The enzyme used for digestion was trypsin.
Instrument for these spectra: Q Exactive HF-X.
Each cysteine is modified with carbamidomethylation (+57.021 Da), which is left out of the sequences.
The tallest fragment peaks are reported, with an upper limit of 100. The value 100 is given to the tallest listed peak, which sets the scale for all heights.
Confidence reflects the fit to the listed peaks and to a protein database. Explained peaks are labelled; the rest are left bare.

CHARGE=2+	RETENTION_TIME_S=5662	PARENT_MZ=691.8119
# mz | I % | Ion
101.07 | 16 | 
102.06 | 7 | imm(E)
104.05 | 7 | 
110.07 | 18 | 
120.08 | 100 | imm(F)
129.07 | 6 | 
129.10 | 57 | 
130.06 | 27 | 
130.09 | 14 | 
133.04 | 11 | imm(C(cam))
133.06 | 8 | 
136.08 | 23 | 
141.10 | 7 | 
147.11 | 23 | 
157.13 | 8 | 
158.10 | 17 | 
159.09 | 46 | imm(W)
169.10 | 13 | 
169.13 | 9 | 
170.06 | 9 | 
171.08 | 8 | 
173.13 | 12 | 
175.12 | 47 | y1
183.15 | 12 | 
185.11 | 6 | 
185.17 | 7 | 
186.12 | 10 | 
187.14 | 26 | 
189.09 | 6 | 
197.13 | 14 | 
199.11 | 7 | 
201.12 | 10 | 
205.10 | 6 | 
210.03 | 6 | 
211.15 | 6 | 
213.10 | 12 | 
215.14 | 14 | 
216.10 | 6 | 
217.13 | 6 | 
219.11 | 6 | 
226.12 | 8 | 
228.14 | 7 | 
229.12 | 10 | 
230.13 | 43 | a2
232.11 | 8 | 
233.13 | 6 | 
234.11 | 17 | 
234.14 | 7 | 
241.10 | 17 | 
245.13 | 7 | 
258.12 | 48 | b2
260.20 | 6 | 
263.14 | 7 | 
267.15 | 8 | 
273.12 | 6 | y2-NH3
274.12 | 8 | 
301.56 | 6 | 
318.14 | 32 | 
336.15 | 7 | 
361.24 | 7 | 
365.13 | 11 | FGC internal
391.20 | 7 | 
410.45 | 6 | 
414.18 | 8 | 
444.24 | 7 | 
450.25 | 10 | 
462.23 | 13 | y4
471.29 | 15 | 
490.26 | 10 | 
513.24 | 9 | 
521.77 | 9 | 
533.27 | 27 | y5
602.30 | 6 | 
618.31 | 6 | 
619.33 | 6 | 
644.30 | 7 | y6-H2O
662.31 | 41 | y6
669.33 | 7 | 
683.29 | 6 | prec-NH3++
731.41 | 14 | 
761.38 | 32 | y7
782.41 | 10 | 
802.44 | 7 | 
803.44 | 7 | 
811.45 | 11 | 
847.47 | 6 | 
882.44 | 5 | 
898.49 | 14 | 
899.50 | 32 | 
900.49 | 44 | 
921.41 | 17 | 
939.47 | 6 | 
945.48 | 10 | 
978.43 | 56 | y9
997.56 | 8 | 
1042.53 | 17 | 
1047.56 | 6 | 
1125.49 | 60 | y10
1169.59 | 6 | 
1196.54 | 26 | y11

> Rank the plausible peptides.
WAFGCVEAATDR
P(correct): 99%

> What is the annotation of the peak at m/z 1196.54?
The peak at m/z 1196.54 comes from y11, that is, the last 11 residues (AFGCVEAATDR), charge 1+.